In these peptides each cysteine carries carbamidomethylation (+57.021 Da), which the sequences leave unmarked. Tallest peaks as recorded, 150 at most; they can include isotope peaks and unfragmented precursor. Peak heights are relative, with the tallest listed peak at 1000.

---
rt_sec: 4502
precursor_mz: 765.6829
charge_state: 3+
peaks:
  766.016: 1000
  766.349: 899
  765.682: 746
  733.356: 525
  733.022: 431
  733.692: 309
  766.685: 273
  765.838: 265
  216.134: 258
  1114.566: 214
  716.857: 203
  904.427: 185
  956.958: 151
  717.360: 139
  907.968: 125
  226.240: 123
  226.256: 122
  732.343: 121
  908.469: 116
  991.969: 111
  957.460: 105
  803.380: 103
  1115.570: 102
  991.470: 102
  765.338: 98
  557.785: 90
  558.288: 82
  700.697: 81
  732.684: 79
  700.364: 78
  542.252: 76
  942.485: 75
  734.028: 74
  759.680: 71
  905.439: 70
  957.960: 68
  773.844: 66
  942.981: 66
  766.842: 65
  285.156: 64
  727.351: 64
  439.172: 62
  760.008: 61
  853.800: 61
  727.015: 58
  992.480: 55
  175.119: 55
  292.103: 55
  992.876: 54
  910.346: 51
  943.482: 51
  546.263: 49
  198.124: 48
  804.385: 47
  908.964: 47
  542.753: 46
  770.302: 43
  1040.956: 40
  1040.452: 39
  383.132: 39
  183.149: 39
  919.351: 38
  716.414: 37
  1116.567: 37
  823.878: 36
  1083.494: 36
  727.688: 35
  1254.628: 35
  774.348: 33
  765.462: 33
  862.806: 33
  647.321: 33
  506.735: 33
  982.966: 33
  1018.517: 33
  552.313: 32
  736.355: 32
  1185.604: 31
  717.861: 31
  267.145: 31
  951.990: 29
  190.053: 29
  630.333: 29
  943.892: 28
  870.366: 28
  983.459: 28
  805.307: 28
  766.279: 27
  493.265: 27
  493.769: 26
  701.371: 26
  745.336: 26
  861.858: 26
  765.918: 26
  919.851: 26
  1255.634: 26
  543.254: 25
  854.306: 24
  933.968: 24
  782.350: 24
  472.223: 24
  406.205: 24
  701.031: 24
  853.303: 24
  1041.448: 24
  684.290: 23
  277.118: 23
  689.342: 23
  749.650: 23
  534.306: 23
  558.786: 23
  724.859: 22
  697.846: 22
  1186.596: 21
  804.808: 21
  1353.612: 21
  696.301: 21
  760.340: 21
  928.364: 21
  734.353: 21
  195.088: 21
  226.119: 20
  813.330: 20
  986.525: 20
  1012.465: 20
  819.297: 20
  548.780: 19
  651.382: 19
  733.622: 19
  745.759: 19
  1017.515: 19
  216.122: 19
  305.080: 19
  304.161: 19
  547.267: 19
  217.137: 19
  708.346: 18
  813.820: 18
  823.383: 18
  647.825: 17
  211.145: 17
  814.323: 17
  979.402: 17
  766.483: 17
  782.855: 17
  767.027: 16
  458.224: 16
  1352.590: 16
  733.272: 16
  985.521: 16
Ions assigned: y1 +R 175.119; y2 +E 304.161; y4 +NQ 546.263; y5 +W 732.343; y6 +A 803.380; y7 +T 904.427; y8 +L 1017.515; y9 +P 1114.566; y9^2+ 557.785; y10 +A 1185.604; y11 +S[Phospho] 1352.590; y12^2+ +H 745.336; y13^2+ +G 773.844; y14^2+ +V 823.383; y17^2+ +PGL 956.958; y18^2+ +S[Phospho] 1040.452; b2 +SK 216.134; b3 +S[Phospho] 383.132; b9^2+ 472.223; b15^2+ 782.350; y9-H2O^2+ 548.780; y11-H3PO4 1254.628; y13-H3PO4^2+ 724.859; y17-H3PO4^2+ 907.968; y18-H3PO4^2+ 991.470; b2-H2O 198.124; b3-H3PO4 285.156; b6-H3PO4 552.313; b7-H3PO4 651.382; b10-H3PO4 1012.465; b10-H3PO4^2+ 506.735; b11-H3PO4 1083.494; b11-H3PO4^2+ 542.252; b13-H3PO4^2+ 647.321; b14-H3PO4^2+ 697.846; prec-H3PO4^3+ 733.022; prec-H2O^3+ 759.680; prec^3+ 765.682; int PL-CO 183.149; int GH 195.088; int PL 211.145; b2 iso1 217.137; b11-H3PO4^2+ iso1 542.753; b11-H3PO4^2+ iso2 543.254; y4 iso1 547.267; y9^2+ iso1 558.288; y9^2+ iso2 558.786; b13-H3PO4^2+ iso1 647.825; prec-H3PO4^3+ iso1 733.356; prec-H3PO4^3+ iso2 733.692; prec-H3PO4^3+ iso3 734.028; prec-H2O^3+ iso1 760.008; prec-H2O^3+ iso2 760.340; prec^3+ iso1 766.016; prec^3+ iso2 766.349; prec^3+ iso3 766.685; y13^2+ iso1 774.348; b15^2+ iso1 782.855; y6 iso1 804.385; y7 iso1 905.439; y17-H3PO4^2+ iso1 908.469; y17-H3PO4^2+ iso2 908.964; y17^2+ iso1 957.460; y17^2+ iso2 957.960; y18-H3PO4^2+ iso1 991.969; y18^2+ iso1 1040.956; y9 iso1 1115.570; y9 iso2 1116.567; y11-H3PO4 iso1 1255.634
Candidate: SKS[Phospho]PGLVGHS[Phospho]APLTAWNQER (prob. 99%)
Modified residues: phosphorylation on S3 and phosphorylation on S10 | Chemical formula: C93H149N29O35P2 | Monoisotopic mass: 2294.0246 Da | Error: +1.0 ppm

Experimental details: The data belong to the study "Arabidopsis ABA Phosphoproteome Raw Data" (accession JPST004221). Sample source (organism): Arabidopsis thaliana. Experimental condition: strain: Col-0; genotype: wild type; material: root; treatment: abscisic acid (ABA); dose: 50 µM; time: 0 min; extract: phosphopeptide enrichment (HAMMOC). The digest was prepared with trypsin. The instrument in this experiment was Q Exactive; ions were fragmented by HCD.